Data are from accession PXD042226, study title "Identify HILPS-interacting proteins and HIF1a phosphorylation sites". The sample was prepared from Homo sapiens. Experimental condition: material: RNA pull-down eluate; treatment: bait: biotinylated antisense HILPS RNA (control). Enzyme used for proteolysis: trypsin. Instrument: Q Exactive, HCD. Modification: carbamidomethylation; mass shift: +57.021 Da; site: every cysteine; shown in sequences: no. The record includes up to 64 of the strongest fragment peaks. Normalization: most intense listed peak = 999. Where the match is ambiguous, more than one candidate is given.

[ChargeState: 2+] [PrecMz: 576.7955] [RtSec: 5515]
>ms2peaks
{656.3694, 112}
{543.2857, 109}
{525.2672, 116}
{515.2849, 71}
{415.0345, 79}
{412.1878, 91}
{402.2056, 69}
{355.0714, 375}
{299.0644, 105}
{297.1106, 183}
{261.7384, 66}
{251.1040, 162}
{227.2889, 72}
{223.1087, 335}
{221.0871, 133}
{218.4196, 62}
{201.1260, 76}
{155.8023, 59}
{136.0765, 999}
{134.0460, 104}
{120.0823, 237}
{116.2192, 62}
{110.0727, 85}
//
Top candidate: LSDGGLLLSYD
Confidence: confident
Alternative assignments: -
Mods: none; Molecular formula: C51H81N11O19; Monoisotopic mass: 1151.5710 Da; Precursor mass error: +4.7 ppm; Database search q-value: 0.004; Protein match: Acetyl-CoA carboxylase 1 (ACACA, Q13085); Measured neutral mass: 1151.576 Da; Termini: one end was not made by the enzyme; Order not shown by the fragments: L1-S2, D3-L6, L8-S9
Ions assigned:
* 134.05 = y1+
* 136.08 = imm. Y
* 201.13 = b2+
* 223.11 = internal SY-CO
* 251.10 = internal SY
* 297.11 = y2+
* 412.19 = b5-H2O+
* 515.28 = a6+
* 525.27 = b6-H2O+
* 543.29 = b6+
* 656.37 = b7+